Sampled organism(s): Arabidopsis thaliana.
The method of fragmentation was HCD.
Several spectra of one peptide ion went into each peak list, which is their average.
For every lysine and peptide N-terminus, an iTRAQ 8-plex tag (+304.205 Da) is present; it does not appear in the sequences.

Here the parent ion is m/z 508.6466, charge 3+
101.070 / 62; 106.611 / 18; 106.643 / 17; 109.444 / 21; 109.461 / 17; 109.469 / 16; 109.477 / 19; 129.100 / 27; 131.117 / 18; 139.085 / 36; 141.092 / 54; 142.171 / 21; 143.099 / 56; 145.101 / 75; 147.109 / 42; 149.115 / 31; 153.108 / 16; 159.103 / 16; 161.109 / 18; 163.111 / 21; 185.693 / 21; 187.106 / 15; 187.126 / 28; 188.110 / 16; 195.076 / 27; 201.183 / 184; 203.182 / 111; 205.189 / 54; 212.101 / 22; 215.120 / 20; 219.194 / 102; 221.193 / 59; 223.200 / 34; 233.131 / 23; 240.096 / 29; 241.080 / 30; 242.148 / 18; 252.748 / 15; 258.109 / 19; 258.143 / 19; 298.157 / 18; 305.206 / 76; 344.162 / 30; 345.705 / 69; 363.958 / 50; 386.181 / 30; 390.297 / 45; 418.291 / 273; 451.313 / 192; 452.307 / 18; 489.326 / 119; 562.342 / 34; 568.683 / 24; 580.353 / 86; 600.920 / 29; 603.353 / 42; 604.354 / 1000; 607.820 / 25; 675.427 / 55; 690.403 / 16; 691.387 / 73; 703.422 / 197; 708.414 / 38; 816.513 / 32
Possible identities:
- IADVIQEK (99%)
Explained intensity: 60%; Bond coverage: 7 of 7; Protein: Aspartate aminotransferase, chloroplastic (ASP5, P46248); Species: Arabidopsis thaliana; Order not shown by the fragments: none
Identified fragments: 101.070 = imm Q; 240.096 = internal QE-H2O; 242.148 = internal IQ; 258.109 = internal QE; 305.206 = tag ion; 345.705 = y3-H2O++; 390.297 = a1; 418.291 = b1; 451.313 = y1; 489.326 = b2; 562.342 = y2-H2O; 580.353 = y2; 604.354 = b3; 675.427 = a4; 690.403 = y3-H2O; 691.387 = y3-NH3; 703.422 = b4; 708.414 = y3